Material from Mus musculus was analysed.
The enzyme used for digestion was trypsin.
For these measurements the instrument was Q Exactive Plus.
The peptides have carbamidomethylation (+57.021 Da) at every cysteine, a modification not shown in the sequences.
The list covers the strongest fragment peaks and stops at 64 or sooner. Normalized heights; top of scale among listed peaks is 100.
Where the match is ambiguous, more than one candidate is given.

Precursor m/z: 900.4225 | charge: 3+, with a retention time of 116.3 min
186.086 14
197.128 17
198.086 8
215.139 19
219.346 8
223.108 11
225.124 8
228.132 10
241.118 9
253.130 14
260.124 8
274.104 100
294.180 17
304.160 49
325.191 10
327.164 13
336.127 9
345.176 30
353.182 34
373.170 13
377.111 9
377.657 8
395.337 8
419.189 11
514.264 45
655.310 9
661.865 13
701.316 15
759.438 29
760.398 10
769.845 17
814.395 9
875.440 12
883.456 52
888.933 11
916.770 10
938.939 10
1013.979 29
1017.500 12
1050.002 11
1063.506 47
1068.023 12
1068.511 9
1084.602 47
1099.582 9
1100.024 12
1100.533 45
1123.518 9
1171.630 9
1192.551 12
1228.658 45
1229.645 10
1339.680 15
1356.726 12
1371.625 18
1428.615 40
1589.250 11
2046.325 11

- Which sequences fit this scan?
  TGDVQTASYCM(+15.99)LQGSPLDVLKDER
Probability: 99%

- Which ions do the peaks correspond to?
  internal TAS at 260.12, b3 at 274.10, y2 at 304.16, a4 at 345.18, b4 at 373.17, y3 at 419.19, b7-H2O at 655.31, y6 at 759.44, y15^2 at 888.93, y17^2 at 1013.98, y19-CH4SO^2 at 1068.02, y9 at 1084.60, y19^2 at 1100.02, y10 at 1171.63, y11 at 1228.66, y12-NH3 at 1339.68, y12 at 1356.73

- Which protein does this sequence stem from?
  GATOR2 complex protein MIOS (Mios, Q8VE19), residues 669 to 692.

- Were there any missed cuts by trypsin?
  1 (after K21).

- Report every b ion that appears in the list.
  b3 and b4.

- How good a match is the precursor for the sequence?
  A theoretical m/z of 900.4266 puts the error at -4.5 ppm.